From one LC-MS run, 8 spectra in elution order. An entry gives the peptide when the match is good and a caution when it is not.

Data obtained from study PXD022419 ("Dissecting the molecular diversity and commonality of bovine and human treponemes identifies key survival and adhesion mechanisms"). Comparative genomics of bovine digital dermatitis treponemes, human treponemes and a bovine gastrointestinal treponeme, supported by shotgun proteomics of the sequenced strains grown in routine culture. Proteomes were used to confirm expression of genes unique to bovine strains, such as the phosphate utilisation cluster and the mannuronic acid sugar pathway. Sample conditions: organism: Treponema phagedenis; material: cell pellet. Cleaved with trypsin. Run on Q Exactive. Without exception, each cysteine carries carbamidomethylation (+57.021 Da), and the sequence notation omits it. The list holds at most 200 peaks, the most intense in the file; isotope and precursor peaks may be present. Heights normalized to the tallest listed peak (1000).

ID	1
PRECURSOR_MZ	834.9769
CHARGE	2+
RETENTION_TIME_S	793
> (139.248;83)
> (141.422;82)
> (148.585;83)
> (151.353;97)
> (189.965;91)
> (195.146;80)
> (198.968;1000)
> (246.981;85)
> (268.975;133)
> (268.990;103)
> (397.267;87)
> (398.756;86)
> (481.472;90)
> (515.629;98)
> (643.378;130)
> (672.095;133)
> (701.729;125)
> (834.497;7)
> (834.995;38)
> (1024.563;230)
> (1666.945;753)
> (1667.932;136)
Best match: no confident match

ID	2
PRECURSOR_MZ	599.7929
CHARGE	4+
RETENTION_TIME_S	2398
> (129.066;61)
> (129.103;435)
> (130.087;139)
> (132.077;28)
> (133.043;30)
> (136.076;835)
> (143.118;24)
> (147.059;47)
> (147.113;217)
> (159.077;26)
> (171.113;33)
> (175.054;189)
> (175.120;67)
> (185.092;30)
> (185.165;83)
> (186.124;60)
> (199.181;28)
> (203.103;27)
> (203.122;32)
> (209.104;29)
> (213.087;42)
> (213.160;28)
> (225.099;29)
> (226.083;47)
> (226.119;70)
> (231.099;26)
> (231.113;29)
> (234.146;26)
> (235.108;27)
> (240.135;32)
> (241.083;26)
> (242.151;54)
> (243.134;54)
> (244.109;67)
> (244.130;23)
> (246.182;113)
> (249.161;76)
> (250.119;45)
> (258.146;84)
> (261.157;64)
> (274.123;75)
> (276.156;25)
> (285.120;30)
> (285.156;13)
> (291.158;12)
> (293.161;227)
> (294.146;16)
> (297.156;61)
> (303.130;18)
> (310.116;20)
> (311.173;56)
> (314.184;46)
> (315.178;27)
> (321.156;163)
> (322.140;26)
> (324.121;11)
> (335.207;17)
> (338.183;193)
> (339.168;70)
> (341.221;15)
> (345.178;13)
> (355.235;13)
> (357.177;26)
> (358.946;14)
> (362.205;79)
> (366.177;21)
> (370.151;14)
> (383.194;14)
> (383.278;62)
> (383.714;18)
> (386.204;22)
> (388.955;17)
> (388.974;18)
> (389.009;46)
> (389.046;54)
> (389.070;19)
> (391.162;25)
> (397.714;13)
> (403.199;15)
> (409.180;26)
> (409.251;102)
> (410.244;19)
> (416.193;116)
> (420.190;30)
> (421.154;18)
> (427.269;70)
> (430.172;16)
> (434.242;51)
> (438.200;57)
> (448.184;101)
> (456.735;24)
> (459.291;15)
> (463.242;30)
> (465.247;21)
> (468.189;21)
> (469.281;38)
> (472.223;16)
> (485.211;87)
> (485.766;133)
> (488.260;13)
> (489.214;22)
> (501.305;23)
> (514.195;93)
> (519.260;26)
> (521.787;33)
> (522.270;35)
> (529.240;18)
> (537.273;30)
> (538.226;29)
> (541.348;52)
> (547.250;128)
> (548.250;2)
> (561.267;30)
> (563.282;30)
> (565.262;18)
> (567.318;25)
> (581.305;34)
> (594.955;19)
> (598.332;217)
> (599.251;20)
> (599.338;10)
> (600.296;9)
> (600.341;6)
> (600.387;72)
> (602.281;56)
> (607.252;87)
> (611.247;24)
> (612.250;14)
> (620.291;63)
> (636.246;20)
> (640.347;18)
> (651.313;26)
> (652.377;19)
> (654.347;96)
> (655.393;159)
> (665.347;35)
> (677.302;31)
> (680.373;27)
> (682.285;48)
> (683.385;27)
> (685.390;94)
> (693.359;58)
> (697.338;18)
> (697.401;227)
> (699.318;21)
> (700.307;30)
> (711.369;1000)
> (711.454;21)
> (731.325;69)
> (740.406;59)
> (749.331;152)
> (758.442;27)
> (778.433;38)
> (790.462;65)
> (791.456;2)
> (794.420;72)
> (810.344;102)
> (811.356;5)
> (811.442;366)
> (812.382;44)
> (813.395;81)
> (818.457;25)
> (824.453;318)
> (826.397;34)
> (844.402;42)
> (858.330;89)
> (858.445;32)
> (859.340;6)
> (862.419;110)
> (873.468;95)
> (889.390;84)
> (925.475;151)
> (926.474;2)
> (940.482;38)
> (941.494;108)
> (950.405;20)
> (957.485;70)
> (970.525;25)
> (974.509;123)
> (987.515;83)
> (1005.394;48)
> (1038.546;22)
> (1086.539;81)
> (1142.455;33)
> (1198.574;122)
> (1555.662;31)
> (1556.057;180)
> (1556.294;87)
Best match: RIITGNYVLSHHFSGDCYEK
How sure: good, 90%
Other possibilities: none close
Elemental formula: C106H158N30O32S | Share of listed intensity explained: 20% | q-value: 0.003
Identified fragments: 136.076: Imm-Y, 129.103: y1-H2O, 147.113: y1, 655.393: b6, 130.087: y1-NH3, 1198.574: parent++, 858.330: y7, 258.146: y2-H2O, 731.325: y12-H2O++, 790.462: a7, 383.278: b3, 541.348: b5, 1005.394: y8, 1142.455: y9, 133.043: Imm-C(cam), 818.457: b7, 276.156: y2, 421.154: y7-NH3++, 859.340: y7 isotope
Likely co-fragmented peptide: AGGKIGNVNYLGSGTYVK [z=3] - 129.066: b2, 246.182: y2, 314.184: b4, 427.269: b5, 567.318: y5, 598.332: b7, 654.347: y6, 697.401: b8, 711.369: y7, 811.442: b9, 824.453: y8, 974.509: b10, 987.515: y9

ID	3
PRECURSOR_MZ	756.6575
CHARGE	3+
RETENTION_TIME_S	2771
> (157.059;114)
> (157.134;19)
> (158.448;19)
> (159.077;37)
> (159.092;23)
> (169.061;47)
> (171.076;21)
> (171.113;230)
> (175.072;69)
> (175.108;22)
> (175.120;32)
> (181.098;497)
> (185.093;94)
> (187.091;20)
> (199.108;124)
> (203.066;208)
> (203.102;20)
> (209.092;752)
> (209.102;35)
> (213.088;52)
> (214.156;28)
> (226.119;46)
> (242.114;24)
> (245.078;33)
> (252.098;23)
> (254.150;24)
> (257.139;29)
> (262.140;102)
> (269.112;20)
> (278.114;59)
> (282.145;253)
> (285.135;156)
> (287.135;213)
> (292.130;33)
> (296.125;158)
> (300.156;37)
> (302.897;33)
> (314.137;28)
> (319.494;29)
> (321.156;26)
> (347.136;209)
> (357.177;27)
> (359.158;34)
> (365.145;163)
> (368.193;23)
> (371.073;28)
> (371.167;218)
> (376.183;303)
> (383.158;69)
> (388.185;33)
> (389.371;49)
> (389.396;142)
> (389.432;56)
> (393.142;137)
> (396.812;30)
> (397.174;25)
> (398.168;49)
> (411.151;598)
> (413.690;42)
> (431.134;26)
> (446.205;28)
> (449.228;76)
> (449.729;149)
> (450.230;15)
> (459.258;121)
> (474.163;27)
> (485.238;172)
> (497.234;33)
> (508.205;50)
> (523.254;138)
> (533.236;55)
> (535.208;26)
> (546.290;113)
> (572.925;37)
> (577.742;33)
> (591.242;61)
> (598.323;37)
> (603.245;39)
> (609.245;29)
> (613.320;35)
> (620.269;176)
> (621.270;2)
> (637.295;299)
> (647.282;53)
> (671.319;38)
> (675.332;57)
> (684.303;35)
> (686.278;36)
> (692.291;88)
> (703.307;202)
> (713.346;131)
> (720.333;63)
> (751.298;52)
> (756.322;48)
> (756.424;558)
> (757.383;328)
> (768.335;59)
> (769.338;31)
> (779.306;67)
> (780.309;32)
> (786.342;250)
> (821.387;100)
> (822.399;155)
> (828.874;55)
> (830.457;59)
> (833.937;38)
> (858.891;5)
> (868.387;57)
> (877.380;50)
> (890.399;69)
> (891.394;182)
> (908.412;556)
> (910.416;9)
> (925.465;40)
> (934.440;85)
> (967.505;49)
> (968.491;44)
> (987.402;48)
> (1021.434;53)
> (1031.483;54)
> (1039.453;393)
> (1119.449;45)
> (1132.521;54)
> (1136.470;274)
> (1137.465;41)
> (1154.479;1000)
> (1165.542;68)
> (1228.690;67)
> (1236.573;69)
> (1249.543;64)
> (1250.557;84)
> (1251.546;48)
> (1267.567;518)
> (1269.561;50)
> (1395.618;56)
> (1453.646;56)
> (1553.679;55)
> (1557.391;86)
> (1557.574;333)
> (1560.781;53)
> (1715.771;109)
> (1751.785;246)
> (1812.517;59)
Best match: no reliable match

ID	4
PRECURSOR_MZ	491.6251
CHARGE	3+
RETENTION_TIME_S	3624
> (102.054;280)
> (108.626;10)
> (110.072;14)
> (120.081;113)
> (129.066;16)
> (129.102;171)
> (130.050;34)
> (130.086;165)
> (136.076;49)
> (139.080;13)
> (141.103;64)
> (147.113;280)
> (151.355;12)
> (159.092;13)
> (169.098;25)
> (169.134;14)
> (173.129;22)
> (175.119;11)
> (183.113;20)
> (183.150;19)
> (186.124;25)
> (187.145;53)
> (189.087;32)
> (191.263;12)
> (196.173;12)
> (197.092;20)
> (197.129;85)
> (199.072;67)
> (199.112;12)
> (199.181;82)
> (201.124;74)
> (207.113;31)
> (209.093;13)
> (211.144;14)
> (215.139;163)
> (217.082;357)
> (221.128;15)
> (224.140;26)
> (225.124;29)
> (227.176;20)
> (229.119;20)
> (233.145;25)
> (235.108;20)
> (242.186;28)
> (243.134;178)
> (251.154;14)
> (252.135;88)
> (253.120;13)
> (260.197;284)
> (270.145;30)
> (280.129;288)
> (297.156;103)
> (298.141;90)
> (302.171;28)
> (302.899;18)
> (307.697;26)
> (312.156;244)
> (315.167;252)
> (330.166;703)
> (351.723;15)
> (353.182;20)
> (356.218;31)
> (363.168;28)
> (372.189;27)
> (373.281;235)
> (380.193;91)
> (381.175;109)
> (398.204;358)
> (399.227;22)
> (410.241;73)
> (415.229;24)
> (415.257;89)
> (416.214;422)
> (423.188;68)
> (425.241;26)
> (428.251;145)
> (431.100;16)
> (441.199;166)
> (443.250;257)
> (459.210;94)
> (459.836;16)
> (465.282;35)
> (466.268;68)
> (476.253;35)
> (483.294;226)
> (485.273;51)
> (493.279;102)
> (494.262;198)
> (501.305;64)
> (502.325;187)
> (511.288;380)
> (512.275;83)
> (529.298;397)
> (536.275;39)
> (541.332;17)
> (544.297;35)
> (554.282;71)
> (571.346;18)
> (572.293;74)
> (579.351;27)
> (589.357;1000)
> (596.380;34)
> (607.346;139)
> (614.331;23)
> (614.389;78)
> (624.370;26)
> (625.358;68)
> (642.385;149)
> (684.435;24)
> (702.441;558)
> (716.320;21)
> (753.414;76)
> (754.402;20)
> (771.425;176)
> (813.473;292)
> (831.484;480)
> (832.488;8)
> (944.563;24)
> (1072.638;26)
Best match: STLLNLNKIESLK
How sure: fair, 75%
Other possibilities: none close
Identified fragments: 589.357: y5, 330.166: int. IES, 529.298: b5, 511.288: b5-H2O, 260.197: y2, 147.113: y1, 102.054: Imm-E, 443.250: int. IESL, 312.156: int. IES-H2O, 129.102: y1-H2O, 130.086: y1-NH3, 642.385: b6, 607.346: b11++, 415.257: b4, 512.275: b5-NH3, 614.389: a6, 625.358: b6-NH3, 501.305: a5, 485.273: int. NKIE, 189.087: b2, 242.186: y2-H2O, 302.171: b3, 624.370: b6-H2O, 571.346: y5-H2O

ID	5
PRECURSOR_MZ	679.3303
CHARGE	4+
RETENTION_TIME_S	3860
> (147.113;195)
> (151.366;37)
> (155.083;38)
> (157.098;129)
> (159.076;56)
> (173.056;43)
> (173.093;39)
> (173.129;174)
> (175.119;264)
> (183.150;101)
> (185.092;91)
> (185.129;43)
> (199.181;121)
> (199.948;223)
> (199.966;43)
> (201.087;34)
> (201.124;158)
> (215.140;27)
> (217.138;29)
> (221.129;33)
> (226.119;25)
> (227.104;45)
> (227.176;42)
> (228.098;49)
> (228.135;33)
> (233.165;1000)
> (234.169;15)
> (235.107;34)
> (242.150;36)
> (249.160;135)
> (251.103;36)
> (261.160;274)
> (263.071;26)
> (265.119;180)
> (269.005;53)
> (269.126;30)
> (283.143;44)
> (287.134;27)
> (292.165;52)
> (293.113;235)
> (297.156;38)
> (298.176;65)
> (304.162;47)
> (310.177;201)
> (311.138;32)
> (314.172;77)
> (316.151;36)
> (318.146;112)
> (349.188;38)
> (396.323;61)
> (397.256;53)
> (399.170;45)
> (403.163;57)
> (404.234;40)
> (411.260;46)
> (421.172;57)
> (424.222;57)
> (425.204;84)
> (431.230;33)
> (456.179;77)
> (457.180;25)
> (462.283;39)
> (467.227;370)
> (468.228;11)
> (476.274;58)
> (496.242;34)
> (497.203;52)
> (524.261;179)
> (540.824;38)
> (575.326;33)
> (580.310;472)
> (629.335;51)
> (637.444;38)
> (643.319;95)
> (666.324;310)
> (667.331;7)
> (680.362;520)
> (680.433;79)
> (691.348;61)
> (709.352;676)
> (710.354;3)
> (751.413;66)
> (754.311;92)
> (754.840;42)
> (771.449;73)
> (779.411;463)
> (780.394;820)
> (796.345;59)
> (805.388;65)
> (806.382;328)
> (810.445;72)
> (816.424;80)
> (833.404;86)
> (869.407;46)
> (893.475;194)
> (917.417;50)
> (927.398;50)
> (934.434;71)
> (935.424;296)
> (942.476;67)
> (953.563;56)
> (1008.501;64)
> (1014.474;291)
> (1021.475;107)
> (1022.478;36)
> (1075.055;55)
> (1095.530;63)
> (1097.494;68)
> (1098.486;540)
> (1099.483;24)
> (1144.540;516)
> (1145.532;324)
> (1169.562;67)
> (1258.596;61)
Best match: unknown
Some peaks fit a peptide that may have been co-isolated: KGYPGYLYSDLAELYER [z=3] - 175.119: y1, 304.162: y2, 349.188: b3, 467.227: y3, 580.310: y4, 666.324: b6, 709.352: y5, 779.411: b7, 780.394: y6, 893.475: y7, 942.476: b8, 1008.501: y8, 1095.530: y9, 1258.596: y10

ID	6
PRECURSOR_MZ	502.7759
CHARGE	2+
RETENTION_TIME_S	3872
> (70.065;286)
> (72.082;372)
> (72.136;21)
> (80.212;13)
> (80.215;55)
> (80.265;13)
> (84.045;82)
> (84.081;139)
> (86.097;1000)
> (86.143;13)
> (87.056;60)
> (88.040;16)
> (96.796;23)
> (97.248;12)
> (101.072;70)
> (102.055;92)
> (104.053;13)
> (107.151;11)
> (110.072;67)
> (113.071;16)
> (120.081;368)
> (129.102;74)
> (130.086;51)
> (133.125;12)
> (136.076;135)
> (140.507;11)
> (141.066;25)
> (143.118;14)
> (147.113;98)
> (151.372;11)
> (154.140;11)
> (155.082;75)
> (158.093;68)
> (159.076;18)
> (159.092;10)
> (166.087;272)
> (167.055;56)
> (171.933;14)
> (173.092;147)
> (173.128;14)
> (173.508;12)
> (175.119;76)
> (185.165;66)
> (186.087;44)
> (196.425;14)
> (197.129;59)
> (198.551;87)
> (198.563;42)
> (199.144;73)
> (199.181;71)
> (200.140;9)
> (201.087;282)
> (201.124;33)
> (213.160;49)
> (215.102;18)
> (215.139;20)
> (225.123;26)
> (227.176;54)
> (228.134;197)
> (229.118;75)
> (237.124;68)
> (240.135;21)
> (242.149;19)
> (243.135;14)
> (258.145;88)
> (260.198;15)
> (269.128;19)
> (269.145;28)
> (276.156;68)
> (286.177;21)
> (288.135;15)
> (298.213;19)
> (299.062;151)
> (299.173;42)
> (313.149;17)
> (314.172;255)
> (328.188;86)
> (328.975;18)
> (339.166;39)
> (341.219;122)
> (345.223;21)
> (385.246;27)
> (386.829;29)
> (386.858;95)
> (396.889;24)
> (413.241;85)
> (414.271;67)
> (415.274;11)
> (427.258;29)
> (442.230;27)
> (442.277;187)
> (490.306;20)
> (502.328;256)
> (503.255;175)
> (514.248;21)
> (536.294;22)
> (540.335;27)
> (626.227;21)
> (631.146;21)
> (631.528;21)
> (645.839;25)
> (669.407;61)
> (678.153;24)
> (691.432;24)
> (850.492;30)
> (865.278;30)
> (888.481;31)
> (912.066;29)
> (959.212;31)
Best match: no peptide assigned
Some peaks fit a peptide that may have been co-isolated: LDVVVIPTNLPVAR [z=3] - 175.119: y1, 229.118: b2, 328.188: b3, 345.223: y3, 427.258: b4, 442.277: y4, 669.407: y6

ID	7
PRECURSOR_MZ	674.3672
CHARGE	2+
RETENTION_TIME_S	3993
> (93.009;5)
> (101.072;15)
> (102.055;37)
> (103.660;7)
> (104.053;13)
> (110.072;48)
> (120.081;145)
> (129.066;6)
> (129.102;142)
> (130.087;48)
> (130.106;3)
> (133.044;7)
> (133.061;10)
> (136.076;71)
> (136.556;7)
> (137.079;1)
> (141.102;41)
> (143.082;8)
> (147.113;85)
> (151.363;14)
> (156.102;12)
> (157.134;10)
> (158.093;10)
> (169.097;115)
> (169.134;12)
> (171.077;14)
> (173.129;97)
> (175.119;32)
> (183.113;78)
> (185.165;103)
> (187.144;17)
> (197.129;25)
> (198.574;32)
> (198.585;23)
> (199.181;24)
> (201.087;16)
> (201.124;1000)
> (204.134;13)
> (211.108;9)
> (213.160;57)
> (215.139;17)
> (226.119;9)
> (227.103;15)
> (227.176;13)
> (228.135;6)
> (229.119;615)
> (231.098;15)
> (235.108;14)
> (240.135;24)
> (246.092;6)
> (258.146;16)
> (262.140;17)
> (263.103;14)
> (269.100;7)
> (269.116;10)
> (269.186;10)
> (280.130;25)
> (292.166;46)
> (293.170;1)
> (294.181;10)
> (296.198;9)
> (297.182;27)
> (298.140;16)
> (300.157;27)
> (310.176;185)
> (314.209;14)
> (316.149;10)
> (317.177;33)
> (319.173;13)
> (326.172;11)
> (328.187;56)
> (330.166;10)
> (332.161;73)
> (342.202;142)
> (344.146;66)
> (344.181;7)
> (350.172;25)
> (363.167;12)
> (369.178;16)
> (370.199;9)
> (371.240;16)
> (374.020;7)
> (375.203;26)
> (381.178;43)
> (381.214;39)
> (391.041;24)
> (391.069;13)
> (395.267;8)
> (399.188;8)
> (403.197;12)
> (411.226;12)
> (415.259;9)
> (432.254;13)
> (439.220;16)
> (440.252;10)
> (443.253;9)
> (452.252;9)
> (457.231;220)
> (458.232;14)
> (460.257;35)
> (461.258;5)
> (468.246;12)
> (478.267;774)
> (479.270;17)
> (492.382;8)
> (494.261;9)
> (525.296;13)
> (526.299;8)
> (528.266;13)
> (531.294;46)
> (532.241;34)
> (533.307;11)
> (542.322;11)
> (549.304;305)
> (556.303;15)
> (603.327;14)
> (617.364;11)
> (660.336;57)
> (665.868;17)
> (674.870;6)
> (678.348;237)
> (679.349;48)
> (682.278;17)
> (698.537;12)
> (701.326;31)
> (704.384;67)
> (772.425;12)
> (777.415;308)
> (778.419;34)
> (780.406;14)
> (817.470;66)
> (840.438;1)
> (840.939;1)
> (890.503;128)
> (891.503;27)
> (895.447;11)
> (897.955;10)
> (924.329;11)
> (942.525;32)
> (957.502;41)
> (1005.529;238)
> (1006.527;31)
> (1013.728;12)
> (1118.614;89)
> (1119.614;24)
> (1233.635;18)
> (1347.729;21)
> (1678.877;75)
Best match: unidentified
Some peaks fit a peptide that may have been co-isolated: DIIDLVEAPAYK [z=2] - 147.113: y1, 229.119: b2, 310.176: y2, 342.202: b3, 381.214: y3, 457.231: b4, 478.267: y4, 549.304: y5, 678.348: y6, 777.415: y7, 890.503: y8, 1005.529: y9, 1118.614: y10

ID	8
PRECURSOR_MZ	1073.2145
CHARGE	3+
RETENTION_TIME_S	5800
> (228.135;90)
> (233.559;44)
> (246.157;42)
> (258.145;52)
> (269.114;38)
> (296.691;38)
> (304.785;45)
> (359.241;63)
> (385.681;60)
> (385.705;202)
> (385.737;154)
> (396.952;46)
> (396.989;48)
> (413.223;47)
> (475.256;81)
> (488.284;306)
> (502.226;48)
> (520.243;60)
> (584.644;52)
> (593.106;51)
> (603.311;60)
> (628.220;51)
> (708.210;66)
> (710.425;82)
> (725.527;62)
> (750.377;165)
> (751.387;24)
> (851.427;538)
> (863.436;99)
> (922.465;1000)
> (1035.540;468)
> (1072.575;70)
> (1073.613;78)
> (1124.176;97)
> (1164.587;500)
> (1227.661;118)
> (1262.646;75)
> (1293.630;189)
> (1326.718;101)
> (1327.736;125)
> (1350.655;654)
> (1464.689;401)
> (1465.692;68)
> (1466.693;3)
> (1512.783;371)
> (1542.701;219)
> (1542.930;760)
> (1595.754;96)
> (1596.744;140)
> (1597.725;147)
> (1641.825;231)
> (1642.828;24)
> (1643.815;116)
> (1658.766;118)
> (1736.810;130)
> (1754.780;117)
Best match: unassigned